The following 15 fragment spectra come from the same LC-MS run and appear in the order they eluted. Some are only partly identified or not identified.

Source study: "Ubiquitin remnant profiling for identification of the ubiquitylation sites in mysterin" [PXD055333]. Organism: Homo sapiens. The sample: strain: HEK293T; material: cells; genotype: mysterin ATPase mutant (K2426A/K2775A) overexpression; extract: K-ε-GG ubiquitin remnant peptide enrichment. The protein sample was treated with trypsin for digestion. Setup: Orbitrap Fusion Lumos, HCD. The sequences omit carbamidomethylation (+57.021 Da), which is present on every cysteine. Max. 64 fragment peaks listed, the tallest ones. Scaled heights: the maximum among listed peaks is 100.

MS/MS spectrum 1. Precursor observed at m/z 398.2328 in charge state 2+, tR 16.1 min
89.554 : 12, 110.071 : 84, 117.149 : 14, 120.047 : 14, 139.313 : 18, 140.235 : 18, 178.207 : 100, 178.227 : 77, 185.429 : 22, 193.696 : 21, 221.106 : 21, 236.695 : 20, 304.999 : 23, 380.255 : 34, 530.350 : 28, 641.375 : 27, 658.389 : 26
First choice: HAIGNRK
Confidence: uncertain
Annotated peaks:
| m/z | ion |
|---|---|
| 110.071 | imm(H) |
| 641.375 | y6-NH3 |
| 658.389 | y6 |

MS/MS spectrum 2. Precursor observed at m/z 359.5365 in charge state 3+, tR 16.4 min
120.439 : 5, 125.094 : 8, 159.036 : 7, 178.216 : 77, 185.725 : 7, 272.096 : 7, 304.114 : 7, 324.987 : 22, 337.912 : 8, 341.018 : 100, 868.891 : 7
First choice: unknown

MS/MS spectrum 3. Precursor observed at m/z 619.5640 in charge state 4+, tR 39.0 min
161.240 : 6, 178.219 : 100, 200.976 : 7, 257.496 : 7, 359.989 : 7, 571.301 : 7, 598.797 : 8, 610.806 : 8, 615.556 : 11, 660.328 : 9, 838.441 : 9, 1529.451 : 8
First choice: ETQNLQVPYFVDKNFDKAYR
Confidence: outside chance
Annotated peaks: nothing assigned

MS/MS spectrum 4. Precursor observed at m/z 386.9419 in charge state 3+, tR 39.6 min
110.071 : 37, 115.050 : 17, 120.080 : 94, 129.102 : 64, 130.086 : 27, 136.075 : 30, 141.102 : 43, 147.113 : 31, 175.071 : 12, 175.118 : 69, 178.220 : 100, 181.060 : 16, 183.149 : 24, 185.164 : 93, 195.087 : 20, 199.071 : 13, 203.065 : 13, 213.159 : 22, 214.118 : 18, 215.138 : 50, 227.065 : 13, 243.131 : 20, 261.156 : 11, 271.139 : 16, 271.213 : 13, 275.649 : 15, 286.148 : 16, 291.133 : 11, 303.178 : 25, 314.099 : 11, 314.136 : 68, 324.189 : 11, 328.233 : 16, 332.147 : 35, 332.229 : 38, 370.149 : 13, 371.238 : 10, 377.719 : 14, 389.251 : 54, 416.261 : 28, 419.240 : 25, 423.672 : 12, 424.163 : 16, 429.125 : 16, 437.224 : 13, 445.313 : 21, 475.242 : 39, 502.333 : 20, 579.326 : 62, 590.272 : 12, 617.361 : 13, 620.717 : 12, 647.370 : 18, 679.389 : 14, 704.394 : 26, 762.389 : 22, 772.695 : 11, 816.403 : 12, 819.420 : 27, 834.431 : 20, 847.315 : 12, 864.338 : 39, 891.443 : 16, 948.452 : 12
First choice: no confident match

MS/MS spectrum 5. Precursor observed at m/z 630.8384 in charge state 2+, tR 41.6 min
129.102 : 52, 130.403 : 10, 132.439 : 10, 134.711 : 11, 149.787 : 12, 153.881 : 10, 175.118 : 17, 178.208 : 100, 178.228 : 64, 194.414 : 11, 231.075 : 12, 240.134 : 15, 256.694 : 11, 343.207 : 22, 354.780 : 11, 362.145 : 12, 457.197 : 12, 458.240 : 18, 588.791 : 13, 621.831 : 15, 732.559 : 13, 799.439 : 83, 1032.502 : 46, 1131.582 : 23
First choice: not identified

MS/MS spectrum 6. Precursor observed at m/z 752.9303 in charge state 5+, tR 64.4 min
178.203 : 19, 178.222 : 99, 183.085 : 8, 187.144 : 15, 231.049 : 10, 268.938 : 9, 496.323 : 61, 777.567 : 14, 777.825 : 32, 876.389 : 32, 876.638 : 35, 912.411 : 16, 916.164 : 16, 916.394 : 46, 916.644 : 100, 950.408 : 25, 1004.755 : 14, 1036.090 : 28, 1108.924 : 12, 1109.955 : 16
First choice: no confident match

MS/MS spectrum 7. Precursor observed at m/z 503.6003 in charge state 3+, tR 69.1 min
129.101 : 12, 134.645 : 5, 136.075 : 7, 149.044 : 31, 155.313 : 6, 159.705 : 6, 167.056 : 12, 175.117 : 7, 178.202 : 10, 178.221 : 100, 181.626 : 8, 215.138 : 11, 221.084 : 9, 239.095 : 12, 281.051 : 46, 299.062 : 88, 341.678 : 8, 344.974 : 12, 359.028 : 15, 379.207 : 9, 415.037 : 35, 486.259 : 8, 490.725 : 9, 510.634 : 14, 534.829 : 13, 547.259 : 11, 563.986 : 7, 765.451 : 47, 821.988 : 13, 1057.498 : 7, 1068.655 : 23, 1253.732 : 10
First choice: no peptide assigned

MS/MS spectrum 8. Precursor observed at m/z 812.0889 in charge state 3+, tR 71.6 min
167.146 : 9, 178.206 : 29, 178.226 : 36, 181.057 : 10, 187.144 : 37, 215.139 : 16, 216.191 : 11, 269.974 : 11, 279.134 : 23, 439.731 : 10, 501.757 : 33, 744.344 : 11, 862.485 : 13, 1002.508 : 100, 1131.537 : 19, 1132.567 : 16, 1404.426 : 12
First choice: unknown

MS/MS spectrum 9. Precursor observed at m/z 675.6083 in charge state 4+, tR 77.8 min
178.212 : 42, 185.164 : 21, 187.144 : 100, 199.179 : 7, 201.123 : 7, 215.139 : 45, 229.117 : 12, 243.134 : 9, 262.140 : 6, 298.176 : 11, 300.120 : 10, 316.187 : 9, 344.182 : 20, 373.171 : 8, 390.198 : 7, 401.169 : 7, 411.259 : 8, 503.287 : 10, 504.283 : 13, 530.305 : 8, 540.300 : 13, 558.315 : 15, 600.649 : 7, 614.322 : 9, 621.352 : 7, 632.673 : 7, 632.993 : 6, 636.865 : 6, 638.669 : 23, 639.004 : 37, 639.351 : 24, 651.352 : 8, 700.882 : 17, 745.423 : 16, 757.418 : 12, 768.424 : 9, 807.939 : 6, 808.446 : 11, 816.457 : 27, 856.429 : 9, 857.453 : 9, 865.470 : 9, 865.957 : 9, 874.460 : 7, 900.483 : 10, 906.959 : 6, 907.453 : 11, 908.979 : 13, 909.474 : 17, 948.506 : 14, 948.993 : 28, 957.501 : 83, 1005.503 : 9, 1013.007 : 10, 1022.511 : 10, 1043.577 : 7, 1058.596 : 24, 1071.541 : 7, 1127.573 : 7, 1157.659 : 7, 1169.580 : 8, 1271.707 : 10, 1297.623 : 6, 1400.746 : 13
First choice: not identified

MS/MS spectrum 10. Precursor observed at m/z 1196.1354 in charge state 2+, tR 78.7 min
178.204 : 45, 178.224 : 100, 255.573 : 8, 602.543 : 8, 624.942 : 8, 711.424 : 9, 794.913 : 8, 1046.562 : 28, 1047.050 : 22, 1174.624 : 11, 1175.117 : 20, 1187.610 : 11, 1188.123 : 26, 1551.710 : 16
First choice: unidentified

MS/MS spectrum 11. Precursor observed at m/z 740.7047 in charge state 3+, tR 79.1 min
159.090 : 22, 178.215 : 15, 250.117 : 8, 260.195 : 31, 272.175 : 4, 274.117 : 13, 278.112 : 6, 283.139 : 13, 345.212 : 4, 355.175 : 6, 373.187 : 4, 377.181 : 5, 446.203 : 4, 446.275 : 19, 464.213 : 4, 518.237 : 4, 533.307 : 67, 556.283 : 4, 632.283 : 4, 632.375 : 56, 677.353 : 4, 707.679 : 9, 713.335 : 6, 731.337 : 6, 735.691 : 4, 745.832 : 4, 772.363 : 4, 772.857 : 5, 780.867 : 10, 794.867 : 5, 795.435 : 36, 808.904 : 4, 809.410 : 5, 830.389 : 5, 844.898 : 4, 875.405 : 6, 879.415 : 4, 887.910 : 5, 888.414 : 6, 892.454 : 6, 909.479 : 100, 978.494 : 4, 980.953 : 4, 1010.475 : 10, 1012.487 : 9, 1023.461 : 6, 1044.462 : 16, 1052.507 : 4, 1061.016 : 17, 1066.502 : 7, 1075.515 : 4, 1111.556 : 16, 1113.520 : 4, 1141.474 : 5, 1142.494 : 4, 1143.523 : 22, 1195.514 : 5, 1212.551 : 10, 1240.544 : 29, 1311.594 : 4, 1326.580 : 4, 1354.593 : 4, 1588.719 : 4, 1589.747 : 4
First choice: no peptide assigned

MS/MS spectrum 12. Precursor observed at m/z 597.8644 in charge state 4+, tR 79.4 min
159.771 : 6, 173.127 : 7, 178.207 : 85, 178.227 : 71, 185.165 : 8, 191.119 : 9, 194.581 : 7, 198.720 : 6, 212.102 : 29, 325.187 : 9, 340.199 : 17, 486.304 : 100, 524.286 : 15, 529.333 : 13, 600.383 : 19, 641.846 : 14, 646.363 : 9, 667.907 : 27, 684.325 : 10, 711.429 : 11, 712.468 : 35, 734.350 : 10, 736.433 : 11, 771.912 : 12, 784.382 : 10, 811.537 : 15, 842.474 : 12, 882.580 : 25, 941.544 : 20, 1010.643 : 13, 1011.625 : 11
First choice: not identified

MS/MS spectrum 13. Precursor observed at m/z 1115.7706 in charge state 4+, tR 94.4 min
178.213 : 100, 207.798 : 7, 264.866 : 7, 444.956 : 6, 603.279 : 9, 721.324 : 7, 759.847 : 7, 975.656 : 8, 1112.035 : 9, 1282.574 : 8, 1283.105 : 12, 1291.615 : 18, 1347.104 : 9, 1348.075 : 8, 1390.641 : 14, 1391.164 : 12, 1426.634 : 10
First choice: none found

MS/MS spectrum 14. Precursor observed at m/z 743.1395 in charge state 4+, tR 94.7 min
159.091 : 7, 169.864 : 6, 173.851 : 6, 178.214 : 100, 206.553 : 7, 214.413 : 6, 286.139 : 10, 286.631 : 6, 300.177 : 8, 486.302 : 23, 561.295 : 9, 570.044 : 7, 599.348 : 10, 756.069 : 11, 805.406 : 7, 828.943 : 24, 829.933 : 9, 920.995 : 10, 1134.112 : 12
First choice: not identified

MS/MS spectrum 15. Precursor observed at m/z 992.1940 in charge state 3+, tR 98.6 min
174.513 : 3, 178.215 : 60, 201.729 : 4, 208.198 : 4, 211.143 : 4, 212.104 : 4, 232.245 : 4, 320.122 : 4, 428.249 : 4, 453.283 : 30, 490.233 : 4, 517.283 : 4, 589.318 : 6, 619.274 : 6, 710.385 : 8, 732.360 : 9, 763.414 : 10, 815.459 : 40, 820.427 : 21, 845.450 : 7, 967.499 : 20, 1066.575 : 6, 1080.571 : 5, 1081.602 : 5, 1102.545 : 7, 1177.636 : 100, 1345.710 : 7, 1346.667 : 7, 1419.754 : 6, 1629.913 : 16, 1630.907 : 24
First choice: LASVLVSDWMAVIRSQSSTQPAEKDKK
Confidence: uncertain
Annotated peaks:
| m/z | ion |
|---|---|
| 815.459 | y7 |
| 1080.571 | b20 2+ |
| 1102.545 | b10 |
| 1346.667 | y12 |